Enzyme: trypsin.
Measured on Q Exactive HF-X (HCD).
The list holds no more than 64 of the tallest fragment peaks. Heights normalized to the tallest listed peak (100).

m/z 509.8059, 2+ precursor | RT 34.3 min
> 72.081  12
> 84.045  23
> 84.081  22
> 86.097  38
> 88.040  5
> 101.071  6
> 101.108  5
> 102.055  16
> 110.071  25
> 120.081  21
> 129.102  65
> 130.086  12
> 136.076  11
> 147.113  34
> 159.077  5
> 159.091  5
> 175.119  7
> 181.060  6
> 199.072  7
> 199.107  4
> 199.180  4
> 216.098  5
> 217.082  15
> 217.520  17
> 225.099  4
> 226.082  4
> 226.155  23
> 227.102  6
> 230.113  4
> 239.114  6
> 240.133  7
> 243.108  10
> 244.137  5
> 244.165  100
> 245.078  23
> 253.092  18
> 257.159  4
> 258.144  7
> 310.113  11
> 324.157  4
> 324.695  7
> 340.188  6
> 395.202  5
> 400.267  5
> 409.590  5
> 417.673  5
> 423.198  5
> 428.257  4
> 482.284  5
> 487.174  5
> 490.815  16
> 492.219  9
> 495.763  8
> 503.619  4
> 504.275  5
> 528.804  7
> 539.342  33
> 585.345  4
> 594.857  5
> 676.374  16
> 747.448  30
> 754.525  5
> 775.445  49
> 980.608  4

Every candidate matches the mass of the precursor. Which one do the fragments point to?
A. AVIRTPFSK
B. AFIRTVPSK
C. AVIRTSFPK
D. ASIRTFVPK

Choice D (ASIRTFVPK).

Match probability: 0.99
Annotated peaks: 147.113 y1, 244.165 y2, 747.448 y6, 159.077 b2, 428.257 b4, 676.374 b6, 775.445 b7, 129.102 y1-18, 130.086 y1-17, 226.155 y2-18, 400.267 a4, 72.081 V immonium, 84.081 K-17 immonium, 86.097 L/I immonium, 101.108 K immonium, 120.081 F immonium